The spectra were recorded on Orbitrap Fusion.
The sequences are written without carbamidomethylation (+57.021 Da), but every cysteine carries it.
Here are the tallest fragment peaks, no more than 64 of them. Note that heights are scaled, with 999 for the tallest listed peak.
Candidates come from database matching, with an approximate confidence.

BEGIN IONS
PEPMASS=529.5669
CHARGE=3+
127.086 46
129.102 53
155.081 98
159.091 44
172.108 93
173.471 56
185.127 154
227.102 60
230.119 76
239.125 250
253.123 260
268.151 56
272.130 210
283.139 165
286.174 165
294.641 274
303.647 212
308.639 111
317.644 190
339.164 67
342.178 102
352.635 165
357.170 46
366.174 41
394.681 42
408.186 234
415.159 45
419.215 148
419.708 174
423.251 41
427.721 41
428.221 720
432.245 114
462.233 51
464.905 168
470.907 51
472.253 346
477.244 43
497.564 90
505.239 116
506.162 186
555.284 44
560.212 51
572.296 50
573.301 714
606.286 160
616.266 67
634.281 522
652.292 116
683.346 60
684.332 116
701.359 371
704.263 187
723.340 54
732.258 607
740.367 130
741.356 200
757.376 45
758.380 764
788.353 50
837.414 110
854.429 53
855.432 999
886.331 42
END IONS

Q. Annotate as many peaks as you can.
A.
* 185.127 = y1
* 286.174 = y2
* 472.253 = y3
* 573.301 = y4
* 701.359 = y5
* 758.380 = y6
* 855.432 = y7
* 428.221 = y7^2
* 339.164 = b3
* 506.162 = b4
* 732.258 = b6
* 415.159 = b7^2
* 886.331 = b8
* 555.284 = y4-H2O
* 683.346 = y5-H2O
* 684.332 = y5-NH3
* 342.178 = y5-H2O^2
* 740.367 = y6-H2O
* 741.356 = y6-NH3
* 837.414 = y7-H2O
* 419.215 = y7-H2O^2
* 419.708 = y7-NH3^2
* 408.186 = b4-H3PO4
* 505.239 = b5-H3PO4
* 253.123 = b5-H3PO4^2
* 634.281 = b6-H3PO4
* 317.644 = b6-H3PO4^2
* 366.174 = b7-H3PO4^2
* 788.353 = b8-H3PO4
* 394.681 = b8-H3PO4^2
* 704.263 = a6
* 127.086 = int. PG-CO
* 155.081 = int. PG
* 227.102 = int. PE
* 283.139 = int. PGQ
* 560.212 = int. R(+10)S(ph)PE
* 159.091 = imm(W)

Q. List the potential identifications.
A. GDR(+10)S(ph)PEPGQTWTR(+10)
How sure: 0.99

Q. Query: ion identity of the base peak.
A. The peak at m/z 855.432 is assigned to y7, which represents the last 7 residues (PGQTWTR), charge 1+.